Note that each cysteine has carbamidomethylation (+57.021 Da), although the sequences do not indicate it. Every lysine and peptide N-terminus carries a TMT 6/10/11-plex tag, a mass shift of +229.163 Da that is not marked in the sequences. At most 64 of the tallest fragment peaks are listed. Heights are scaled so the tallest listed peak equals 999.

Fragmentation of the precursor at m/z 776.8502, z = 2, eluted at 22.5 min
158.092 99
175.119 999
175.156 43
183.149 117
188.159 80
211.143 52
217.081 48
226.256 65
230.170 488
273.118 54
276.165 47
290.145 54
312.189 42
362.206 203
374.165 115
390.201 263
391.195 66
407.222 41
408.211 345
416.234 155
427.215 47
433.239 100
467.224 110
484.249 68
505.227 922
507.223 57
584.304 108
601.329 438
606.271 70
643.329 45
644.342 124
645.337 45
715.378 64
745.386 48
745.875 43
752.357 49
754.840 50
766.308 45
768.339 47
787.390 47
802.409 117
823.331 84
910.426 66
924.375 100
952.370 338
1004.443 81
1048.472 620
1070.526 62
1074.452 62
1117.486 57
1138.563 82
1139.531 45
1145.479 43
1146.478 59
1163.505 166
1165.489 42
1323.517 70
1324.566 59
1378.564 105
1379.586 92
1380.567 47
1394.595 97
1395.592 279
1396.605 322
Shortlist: {"CN[+0.9840]TCGEPITDR": "very high, 99%"}
PTMs: deamidation on N2
Intensity explained: 65%
Bonds covered: 9 of 10
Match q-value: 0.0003
Residues the ladder does not order: P7-I8
Fragment assignments: 175.12 y1+, 290.15 y2+, 391.20 y3+, 601.33 y5+, 787.39 y7+, 1048.47 y9+, 1163.51 y10+, 390.20 b1+, 505.23 b2+, 606.27 b3+, 766.31 b4+, 823.33 b5+, 952.37 b6+, 1378.56 b10+, 158.09 y1-NH3+, 273.12 y2-NH3+, 374.17 y3-NH3+, 584.30 y5-NH3+, 1146.48 y10-NH3+, 1145.48 b8-NH3+, 362.21 a1+, 924.38 a6+, 768.34 precursor-NH3++, 183.15 int. PI-CO, 211.14 int. PI, 217.08 int. N[+0.9840]T, 312.19 int. PIT, 427.22 int. PITD, 230.17 intact tag

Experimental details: Sample from Homo sapiens. Recorded for this sample: strain: SaOS-2; material: osteosarcoma cells; tmt mix: MST4 overexpression and empty vector control, three replicates each. The protease used was trypsin. Instrument = Orbitrap Fusion; fragmentation = HCD.